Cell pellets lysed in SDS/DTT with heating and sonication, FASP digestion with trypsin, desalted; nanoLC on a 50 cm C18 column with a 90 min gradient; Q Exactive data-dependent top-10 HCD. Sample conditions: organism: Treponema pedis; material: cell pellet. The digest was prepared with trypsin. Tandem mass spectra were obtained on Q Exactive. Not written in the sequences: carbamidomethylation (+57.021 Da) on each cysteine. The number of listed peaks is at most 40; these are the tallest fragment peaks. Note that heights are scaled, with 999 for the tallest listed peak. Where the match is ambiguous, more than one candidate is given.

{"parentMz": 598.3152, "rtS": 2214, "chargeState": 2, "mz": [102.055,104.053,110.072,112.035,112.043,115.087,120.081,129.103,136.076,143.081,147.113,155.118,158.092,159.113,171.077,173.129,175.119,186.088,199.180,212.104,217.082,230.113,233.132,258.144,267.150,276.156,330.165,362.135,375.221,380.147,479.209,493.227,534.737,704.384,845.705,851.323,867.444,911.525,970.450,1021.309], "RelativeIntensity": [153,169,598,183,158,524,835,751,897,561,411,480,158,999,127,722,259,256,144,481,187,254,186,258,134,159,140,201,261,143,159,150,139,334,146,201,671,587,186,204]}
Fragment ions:
147.113: y1
276.156: y2
375.221: y3
704.384: y6
867.444: y7
143.081: b2
230.113: b3
129.103: y1-H2O
258.144: y2-H2O
212.104: b3-H2O
115.087: a2
330.165: int SEI
362.135: int YSE-H2O
380.147: int YSE
493.227: int YSEI
102.055: immonium E
136.076: immonium Y
Call: AASVYSEIVEK
Confidence: 0.99
Formula: C53H86N12O19; Precursor error: +2.2 ppm; Bond coverage: 7 of 10; Neutral mass: 1194.616 Da; Order not shown by the fragments: S6-I8